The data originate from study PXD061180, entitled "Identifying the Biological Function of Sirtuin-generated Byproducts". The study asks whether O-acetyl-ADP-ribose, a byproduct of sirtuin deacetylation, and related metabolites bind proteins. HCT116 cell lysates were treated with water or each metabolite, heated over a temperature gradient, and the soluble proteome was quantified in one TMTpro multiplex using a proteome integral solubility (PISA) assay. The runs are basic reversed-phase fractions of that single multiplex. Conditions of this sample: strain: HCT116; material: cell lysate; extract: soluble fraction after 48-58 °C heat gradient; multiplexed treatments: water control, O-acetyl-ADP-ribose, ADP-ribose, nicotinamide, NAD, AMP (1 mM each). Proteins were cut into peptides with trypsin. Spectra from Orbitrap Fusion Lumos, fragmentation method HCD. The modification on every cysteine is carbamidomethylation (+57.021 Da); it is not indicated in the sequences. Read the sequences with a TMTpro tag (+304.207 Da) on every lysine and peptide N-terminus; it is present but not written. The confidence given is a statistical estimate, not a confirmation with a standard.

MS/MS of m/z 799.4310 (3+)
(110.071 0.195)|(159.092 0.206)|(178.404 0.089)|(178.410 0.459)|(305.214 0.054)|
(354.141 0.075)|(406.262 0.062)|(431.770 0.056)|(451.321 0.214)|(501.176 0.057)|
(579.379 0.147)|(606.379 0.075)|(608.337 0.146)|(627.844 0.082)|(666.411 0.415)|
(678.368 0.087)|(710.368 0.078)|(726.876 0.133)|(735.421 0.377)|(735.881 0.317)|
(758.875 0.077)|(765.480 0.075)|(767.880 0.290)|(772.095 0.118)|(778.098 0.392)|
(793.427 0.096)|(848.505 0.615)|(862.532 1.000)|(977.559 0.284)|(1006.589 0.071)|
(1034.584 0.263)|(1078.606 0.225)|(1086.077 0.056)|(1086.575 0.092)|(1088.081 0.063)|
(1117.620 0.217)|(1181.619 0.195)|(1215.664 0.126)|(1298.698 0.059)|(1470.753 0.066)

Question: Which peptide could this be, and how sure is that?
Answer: {"TSLELWM[Oxidation]HTDPVSQK": "confident, 99%"}

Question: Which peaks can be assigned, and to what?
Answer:
mz,ion
110.071,imm H
159.092,imm W
305.214,intact tag
354.141,internal HTD
406.262,b1
431.770,y5++
451.321,y1
501.176,internal M[Oxidation]HTD
579.379,y2
606.379,b3
608.337,y8++
666.411,y3
710.368,b9++
735.421,b4
758.875,b10-H2O++
765.480,y4
767.880,b10++
778.098,precursor-CH4SO+++
793.427,precursor-H2O+++
848.505,b5
862.532,y5
977.559,y6
1006.589,a6
1034.584,b6
1078.606,y7
1117.620,b7-CH4SO
1181.619,b7
1215.664,y8
1298.698,y9-CH4SO
1470.753,b10-CH4SO

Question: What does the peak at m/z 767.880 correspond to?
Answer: The peak at m/z 767.880 is assigned to b10++, which represents the first 10 residues (TSLELWMHTD), charge 2+.

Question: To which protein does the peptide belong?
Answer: Nicastrin (NCSTN, Q92542), residues 372 to 386.

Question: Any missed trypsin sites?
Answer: There are none.